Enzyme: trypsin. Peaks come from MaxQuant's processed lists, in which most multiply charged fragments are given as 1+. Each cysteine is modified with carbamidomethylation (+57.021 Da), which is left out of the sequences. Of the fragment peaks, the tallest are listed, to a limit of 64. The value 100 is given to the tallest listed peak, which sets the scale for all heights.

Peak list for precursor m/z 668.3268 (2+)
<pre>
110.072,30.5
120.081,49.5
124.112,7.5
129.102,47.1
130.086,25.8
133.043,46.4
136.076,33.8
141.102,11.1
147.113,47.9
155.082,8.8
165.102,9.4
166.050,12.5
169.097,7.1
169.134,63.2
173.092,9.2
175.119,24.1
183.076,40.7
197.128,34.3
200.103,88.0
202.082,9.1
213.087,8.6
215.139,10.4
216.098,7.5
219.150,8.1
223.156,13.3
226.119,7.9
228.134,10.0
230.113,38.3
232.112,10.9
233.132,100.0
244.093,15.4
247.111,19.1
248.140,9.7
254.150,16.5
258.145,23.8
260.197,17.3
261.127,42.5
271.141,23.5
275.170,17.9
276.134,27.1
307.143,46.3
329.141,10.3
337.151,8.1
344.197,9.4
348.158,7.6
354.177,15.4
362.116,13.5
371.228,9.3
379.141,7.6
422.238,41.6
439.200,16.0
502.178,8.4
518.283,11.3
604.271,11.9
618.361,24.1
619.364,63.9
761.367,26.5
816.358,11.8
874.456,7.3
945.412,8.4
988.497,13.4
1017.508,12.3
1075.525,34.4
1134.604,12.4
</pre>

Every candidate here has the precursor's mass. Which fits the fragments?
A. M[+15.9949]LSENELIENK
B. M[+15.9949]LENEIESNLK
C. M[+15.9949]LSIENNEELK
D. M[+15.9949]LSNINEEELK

Option D: M[+15.9949]LSNINEEELK.

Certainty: 0.99
Annotation:
129.102  y1-H2O
130.086  y1-NH3
147.113  y1
197.128  b2-CH4SO
233.132  a2
260.197  y2
261.127  b2
348.158  b3
371.228  y3-H2O
502.178  NEEE internal
518.283  y4
761.367  y6
874.456  y7
988.497  y8
1075.525  y9